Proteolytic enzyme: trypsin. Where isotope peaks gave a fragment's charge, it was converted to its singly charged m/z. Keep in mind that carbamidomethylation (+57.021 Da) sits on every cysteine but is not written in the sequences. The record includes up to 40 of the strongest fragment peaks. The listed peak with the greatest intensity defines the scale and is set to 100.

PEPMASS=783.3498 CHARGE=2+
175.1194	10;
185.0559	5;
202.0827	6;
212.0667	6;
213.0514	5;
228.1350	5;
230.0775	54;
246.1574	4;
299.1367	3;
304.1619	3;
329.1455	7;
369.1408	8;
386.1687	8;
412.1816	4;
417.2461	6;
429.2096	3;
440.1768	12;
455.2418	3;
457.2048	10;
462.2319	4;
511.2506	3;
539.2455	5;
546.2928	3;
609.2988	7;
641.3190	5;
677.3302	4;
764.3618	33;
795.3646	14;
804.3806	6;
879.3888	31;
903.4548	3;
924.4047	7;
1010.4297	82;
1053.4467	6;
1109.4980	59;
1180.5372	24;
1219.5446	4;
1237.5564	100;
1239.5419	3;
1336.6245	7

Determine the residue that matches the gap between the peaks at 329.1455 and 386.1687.
Gap: 57.0232 | Match: glycine (G) | Residue mass: 57.0215

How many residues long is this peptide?
The peptide is 14 residues long.

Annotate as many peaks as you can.
y1 +R 175.1194
y2 +E 304.1619
y3 +L 417.2461
y4 +E 546.2928
y5 +M 677.3302
y6 +S 764.3618
y7 +D 879.3888
y8 +M 1010.4297
y9 +V 1109.4980
y10 +A 1180.5372
y11 +G 1237.5564
y12 +V 1336.6245
b2 +DN 230.0775
b3 +V 329.1455
b4 +G 386.1687
b5 +A 457.2048
y11-H2O 1219.5446
b2-H2O 212.0667
b2-NH3 213.0514
b4-NH3 369.1408
b5-NH3 440.1768
b6-NH3 539.2455
a2 202.0827
a5 429.2096
internal-VGA 228.1350

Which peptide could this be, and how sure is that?
DNVGAVMDSMELER
Probability correct: 0.99
Competing matches: nothing close